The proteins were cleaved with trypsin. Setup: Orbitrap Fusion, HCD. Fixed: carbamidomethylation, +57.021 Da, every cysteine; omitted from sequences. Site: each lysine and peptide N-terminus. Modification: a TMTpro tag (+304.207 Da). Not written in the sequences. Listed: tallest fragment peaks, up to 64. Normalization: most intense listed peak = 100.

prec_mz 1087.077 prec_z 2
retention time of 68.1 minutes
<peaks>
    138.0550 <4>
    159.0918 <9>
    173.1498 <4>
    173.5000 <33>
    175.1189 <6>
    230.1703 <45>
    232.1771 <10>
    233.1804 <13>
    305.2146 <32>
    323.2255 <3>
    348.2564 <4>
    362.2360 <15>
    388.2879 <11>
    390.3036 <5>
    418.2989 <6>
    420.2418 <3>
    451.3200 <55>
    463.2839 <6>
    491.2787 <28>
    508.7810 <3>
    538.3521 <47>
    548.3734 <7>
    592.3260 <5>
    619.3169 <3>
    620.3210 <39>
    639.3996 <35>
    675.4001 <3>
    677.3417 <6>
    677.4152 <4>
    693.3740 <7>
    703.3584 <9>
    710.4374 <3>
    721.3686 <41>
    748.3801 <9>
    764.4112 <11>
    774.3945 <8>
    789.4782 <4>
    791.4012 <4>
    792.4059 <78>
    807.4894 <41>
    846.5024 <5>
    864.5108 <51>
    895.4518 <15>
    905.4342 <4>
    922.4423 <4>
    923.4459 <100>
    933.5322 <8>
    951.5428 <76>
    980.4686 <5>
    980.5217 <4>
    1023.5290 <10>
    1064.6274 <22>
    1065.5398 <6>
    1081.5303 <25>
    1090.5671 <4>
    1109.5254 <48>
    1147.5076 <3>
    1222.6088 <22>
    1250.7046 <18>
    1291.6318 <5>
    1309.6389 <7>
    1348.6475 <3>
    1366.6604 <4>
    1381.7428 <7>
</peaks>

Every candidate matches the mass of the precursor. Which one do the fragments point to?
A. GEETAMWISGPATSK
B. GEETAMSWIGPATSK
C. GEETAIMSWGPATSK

GEETAMWISGPATSK, option A.

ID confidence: firm
Assignments: 923.4459: b6, 792.4059: b5, 951.5428: y7, 451.3200: y1, 864.5108: y6, 1109.5254: b7, 538.3521: y2, 807.4894: y5, 721.3686: b4, 620.3210: b3, 639.3996: y3, 305.2146: whole tag, 491.2787: b2, 1081.5303: a7, 1222.6088: b8, 1064.6274: y8, 1250.7046: y9, 362.2360: b1, 895.4518: a6, 764.4112: a5, 159.0918: immonium W, 703.3584: b4-H2O, 774.3945: b5-H2O, 933.5322: y7-H2O, 693.3740: a4, 1309.6389: b9, 1381.7428: y10, 463.2839: a2, 592.3260: a3, 1291.6318: b9-H2O, 846.5024: y6-H2O, 905.4342: b6-H2O, 789.4782: y5-H2O, 1366.6604: b10, 710.4374: y4, 1348.6475: b10-H2O